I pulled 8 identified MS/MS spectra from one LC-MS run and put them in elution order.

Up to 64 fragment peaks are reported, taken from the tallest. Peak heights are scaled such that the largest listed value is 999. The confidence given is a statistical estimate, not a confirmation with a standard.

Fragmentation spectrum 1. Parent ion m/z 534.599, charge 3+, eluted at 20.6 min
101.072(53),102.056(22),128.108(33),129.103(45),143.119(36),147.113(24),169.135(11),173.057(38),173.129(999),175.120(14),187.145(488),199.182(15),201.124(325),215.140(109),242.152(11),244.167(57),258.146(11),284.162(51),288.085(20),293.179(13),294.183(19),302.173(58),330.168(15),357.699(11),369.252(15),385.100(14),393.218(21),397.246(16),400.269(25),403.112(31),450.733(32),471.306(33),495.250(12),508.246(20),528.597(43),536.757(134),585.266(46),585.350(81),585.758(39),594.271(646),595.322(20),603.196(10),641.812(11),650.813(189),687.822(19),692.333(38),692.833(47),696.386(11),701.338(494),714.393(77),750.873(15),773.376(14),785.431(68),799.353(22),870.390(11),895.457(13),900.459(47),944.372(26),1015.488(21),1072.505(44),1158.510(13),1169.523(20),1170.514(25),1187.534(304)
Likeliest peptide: TVTIN[Deamidated]GDDAENARPK - very high, 99%
Mods: deamidation on N5
Protein match: ADP-sugar pyrophosphatase (NUDT5, Q9UKK9)
Assigned peaks: 147.113 y1, 244.167 y2, 400.269 y3, 471.306 y4, 585.350 y5, 293.179 y5 2+, 714.393 y6, 357.699 y6 2+, 785.431 y7, 393.218 y7 2+, 900.459 y8, 450.733 y8 2+, 1015.488 y9, 508.246 y9 2+, 1072.505 y10, 536.757 y10 2+, 1187.534 y11, 594.271 y11 2+, 650.813 y12 2+, 701.338 y13 2+, 750.873 y14 2+, 201.124 b2, 302.173 b3, 129.103 y1-H2O, 696.386 y6-H2O, 1169.523 y11-H2O, 1170.514 y11-NH3, 585.266 y11-H2O 2+, 585.758 y11-NH3 2+, 641.812 y12-H2O 2+, 692.333 y13-H2O 2+, 284.162 b3-H2O, 397.246 b4-H2O, 799.353 b8-H2O, 870.390 b9-H2O, 173.129 a2, 528.597 prec-H2O 3+, 173.057 internal-N[Deamidated]G, 187.145 internal-TI-CO, 215.140 internal-TI, 288.085 internal-N[Deamidated]GD, 330.168 internal-TIN[Deamidated], 403.112 internal-N[Deamidated]GDD, 102.056 imm. E, 692.833 y13-H2O 2+ isotope

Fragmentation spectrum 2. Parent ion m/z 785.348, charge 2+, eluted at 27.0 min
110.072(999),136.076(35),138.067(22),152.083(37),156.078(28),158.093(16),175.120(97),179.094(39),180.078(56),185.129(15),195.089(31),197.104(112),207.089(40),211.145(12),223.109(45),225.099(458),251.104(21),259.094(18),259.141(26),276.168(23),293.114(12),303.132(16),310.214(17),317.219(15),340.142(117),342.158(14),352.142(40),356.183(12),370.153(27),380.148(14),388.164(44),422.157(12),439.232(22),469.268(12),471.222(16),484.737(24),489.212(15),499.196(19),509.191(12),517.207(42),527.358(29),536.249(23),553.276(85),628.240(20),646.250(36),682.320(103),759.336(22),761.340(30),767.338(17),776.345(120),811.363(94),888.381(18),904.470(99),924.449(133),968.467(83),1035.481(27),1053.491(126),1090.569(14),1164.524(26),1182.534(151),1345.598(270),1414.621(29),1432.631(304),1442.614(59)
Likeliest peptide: HSYEELEENYTR - very high, 99%
Mods: none
Protein match: Pyruvate carboxylase, mitochondrial (PC, P11498)
Assigned peaks: 175.120 y1, 276.168 y2, 439.232 y3, 553.276 y4, 682.320 y5, 811.363 y6, 924.449 y7, 1053.491 y8, 1182.534 y9, 1345.598 y10, 1432.631 y11, 225.099 b2, 388.164 b3, 517.207 b4, 646.250 b5, 759.336 b6, 888.381 b7, 158.093 y1-NH3, 259.141 y2-NH3, 536.249 y4-NH3, 1035.481 y8-H2O, 1164.524 y9-H2O, 1414.621 y11-H2O, 207.089 b2-H2O, 370.153 b3-H2O, 499.196 b4-H2O, 628.240 b5-H2O, 197.104 a2, 489.212 a4, 776.345 prec-H2O 2+, 223.109 internal-SY-CO, 251.104 internal-SY, 259.094 internal-EE, 293.114 internal-YE, 380.148 internal-SYE, 422.157 internal-YEE, 509.191 internal-SYEE, 110.072 imm. H, 136.076 imm. Y

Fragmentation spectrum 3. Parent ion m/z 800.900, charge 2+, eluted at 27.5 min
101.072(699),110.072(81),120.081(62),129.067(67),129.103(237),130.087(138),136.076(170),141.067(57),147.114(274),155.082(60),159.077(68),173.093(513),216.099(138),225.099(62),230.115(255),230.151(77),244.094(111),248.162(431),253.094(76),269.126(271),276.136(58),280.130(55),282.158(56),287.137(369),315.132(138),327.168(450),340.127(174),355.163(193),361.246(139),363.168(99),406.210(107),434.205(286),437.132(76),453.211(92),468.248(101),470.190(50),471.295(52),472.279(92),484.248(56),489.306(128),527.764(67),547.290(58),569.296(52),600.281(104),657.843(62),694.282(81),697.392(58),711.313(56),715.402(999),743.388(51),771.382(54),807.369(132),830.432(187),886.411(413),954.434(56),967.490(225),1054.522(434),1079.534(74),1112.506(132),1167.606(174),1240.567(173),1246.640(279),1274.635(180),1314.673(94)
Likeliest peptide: ASQFLSHDPEQLTK - high, 90%
Mods: none
Assigned peaks: 147.114 y1, 248.162 y2, 361.246 y3, 489.306 y4, 715.402 y6, 830.432 y7, 967.490 y8, 484.248 y8 2+, 1054.522 y9, 527.764 y9 2+, 1167.606 y10, 1314.673 y11, 657.843 y11 2+, 159.077 b2, 287.137 b3, 434.205 b4, 547.290 b5, 771.382 b7, 886.411 b8, 1112.506 b10, 1240.567 b11, 129.103 y1-H2O, 130.087 y1-NH3, 230.151 y2-H2O, 471.295 y4-H2O, 472.279 y4-NH3, 697.392 y6-H2O, 141.067 b2-H2O, 269.126 b3-H2O, 406.210 a4, 743.388 a7, 216.099 internal-SQ, 225.099 internal-SH, 253.094 internal-HD, 276.136 internal-QF, 340.127 internal-SHD, 355.163 internal-PEQ, 363.168 internal-SQF, 453.211 internal-LSHD, 468.248 internal-PEQL, 470.190 internal-DPEQ, 569.296 internal-PEQLT, 101.072 imm. Q, 110.072 imm. H, 120.081 imm. F

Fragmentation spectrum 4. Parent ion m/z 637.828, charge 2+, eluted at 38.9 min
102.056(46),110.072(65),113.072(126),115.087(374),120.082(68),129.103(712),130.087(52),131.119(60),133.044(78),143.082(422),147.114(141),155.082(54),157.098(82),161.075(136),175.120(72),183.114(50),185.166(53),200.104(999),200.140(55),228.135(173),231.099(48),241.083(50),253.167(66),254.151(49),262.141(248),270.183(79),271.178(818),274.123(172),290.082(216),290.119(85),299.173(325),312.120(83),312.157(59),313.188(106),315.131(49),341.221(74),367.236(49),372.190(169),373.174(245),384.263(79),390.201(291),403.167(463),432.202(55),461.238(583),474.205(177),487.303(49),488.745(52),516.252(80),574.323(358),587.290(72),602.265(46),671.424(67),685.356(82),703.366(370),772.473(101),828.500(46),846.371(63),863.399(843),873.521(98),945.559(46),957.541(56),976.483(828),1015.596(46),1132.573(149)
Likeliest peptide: AAGVLC[Carbamidomethyl]ELAQDK - very high, 99%
Mods: carbamidomethylation on C6
Assigned peaks: 147.114 y1, 262.141 y2, 390.201 y3, 461.238 y4, 574.323 y5, 703.366 y6, 863.399 y7, 432.202 y7 2+, 976.483 y8, 488.745 y8 2+, 1132.573 y10, 143.082 b2, 200.104 b3, 299.173 b4, 129.103 y1-H2O, 130.087 y1-NH3, 372.190 y3-H2O, 373.174 y3-NH3, 685.356 y6-H2O, 846.371 y7-NH3, 115.087 a2, 271.178 a4, 157.098 internal-GV, 228.135 internal-AGV, 270.183 internal-GVL, 274.123 internal-LC[Carbamidomethyl], 290.082 internal-C[Carbamidomethyl]E, 313.188 internal-LAQ, 315.131 internal-AQD, 341.221 internal-AGVL, 403.167 internal-LC[Carbamidomethyl]E, 474.205 internal-C[Carbamidomethyl]ELA, 516.252 internal-LC[Carbamidomethyl]EL, 102.056 imm. E, 133.044 imm. C(cam)

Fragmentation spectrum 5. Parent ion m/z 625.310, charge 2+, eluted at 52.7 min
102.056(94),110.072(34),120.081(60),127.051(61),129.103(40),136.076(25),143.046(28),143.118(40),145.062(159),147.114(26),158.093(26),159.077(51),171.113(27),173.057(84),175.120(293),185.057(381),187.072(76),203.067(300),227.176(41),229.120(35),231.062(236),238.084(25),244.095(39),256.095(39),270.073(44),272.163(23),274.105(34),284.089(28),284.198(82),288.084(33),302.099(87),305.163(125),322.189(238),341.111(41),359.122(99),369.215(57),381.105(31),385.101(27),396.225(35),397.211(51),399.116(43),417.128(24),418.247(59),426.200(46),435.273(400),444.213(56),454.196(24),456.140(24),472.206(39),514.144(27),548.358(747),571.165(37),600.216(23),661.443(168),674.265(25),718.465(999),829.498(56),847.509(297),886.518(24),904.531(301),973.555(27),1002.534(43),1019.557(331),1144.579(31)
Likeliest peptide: DDN[Deamidated]GEGIILFR - very high, 99%
Mods: deamidation on N3
Protein match: Protein disulfide-isomerase A3 (PDIA3, P30101)
Assigned peaks: 175.120 y1, 322.189 y2, 435.273 y3, 548.358 y4, 661.443 y5, 718.465 y6, 847.509 y7, 904.531 y8, 1019.557 y9, 231.062 b2, 158.093 y1-NH3, 305.163 y2-NH3, 418.247 y3-NH3, 829.498 y7-H2O, 886.518 y8-H2O, 1002.534 y9-NH3, 385.101 b4-H2O, 514.144 b5-H2O, 571.165 b6-H2O, 203.067 a2, 143.118 internal-GI-CO, 145.062 internal-N[Deamidated]G-CO, 159.077 internal-GE-CO, 171.113 internal-GI, 173.057 internal-N[Deamidated]G, 187.072 internal-GE, 227.176 internal-II, 244.095 internal-GEG, 284.089 internal-N[Deamidated]GE-H2O, 284.198 internal-GII, 288.084 internal-DN[Deamidated]G, 302.099 internal-N[Deamidated]GE, 359.122 internal-N[Deamidated]GEG, 417.128 internal-DN[Deamidated]GE, 102.056 imm. E, 120.081 imm. F

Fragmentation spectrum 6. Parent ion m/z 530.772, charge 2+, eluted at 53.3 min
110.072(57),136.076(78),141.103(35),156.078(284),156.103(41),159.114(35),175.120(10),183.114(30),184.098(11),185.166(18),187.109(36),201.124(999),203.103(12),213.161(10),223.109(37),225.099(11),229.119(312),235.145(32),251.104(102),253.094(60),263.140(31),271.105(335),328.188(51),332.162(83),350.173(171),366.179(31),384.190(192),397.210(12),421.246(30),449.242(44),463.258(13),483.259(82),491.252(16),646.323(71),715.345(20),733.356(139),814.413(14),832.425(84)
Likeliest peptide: DIVSYVIDH - very high, 99%
Mods: none
Protein match: Alanine--glyoxylate aminotransferase (AGXT, P21549)
Assigned peaks: 156.078 y1, 271.105 y2, 384.190 y3, 483.259 y4, 646.323 y5, 733.356 y6, 832.425 y7, 229.119 b2, 328.188 b3, 253.094 y2-H2O, 366.179 y3-H2O, 715.345 y6-H2O, 814.413 y7-H2O, 397.210 b4-H2O, 201.124 a2, 159.114 internal-VS-CO, 185.166 internal-IV-CO, 187.109 internal-VS, 213.161 internal-IV, 223.109 internal-SY-CO, 235.145 internal-YV-CO, 251.104 internal-SY, 263.140 internal-YV, 332.162 internal-VSY-H2O, 350.173 internal-VSY, 449.242 internal-VSYV, 463.258 internal-IVSY, 491.252 internal-YVID, 110.072 imm. H, 136.076 imm. Y

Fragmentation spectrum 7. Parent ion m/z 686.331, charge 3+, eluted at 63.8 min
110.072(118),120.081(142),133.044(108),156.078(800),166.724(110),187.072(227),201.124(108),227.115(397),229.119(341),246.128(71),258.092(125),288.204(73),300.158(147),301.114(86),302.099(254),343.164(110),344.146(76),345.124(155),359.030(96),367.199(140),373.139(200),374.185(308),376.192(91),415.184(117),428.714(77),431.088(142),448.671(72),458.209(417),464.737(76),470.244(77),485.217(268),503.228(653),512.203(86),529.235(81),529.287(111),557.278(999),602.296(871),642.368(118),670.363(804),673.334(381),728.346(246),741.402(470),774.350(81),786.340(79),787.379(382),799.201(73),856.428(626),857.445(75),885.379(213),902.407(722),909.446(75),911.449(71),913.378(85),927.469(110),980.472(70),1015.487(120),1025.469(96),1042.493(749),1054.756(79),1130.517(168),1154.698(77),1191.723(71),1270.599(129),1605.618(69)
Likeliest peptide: SPC[Carbamidomethyl]IVLADADLDNAVEFAH - high, 95%
Mods: carbamidomethylation on C3
Protein match: Aldehyde dehydrogenase 1A1 (ALDH1A1, P00352)
Assigned peaks: 156.078 y1, 227.115 y2, 374.185 y3, 503.228 y4, 602.296 y5, 673.334 y6, 787.379 y7, 902.407 y8, 1015.487 y9, 1130.517 y10, 345.124 b3, 458.209 b4, 557.278 b5, 670.363 b6, 741.402 b7, 856.428 b8, 927.469 b9, 1042.493 b10, 1270.599 b12, 485.217 y4-H2O, 885.379 y8-NH3, 529.287 a5, 642.368 a6, 187.072 internal-AD, 201.124 internal-DL-CO, 229.119 internal-DL, 258.092 internal-PC[Carbamidomethyl], 300.158 internal-LAD, 301.114 internal-DNA, 302.099 internal-DAD, 343.164 internal-LDN, 344.146 internal-DLD, 373.139 internal-ADAD, 376.192 internal-VEF, 415.184 internal-DADL, 470.244 internal-PC[Carbamidomethyl]IV, 110.072 imm. H, 120.081 imm. F, 133.044 imm. C(cam)

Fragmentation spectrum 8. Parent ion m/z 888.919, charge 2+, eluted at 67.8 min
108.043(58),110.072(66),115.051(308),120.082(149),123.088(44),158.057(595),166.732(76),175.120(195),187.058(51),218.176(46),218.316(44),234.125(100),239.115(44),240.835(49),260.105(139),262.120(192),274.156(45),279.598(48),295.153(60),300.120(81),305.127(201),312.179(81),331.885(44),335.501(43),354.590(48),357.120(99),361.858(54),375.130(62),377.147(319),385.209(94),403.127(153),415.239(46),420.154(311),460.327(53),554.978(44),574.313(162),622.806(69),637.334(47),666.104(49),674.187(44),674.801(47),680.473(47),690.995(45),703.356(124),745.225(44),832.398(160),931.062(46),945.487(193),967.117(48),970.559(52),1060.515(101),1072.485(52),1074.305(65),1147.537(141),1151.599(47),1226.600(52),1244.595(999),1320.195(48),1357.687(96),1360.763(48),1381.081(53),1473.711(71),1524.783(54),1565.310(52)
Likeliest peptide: [Carbamyl]-NFDLPSDIEEYVHR - very high, 99%
Mods: carbamylation on the N-terminus
Assigned peaks: 175.120 y1, 312.179 y2, 574.313 y4, 703.356 y5, 832.398 y6, 945.487 y7, 1060.515 y8, 1147.537 y9, 1244.595 y10, 622.806 y10 2+, 1357.687 y11, 158.057 b1, 305.127 b2, 420.154 b3, 295.153 y2-NH3, 1226.600 y10-H2O, 403.127 b3-NH3, 300.120 internal-PSD, 110.072 imm. H, 120.082 imm. F

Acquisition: Sample origin: Homo sapiens. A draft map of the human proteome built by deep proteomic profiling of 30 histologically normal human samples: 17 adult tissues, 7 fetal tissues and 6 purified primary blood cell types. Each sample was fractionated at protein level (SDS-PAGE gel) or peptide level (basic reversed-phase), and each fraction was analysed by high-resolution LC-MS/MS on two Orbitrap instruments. Sample conditions: clinical group: histologically normal; time: adult; material: liver; extract: basic reversed-phase peptide fractionation; method: basic reversed-phase fractionation, LTQ Orbitrap Velos; fraction: 02. Fragmentation type: HCD.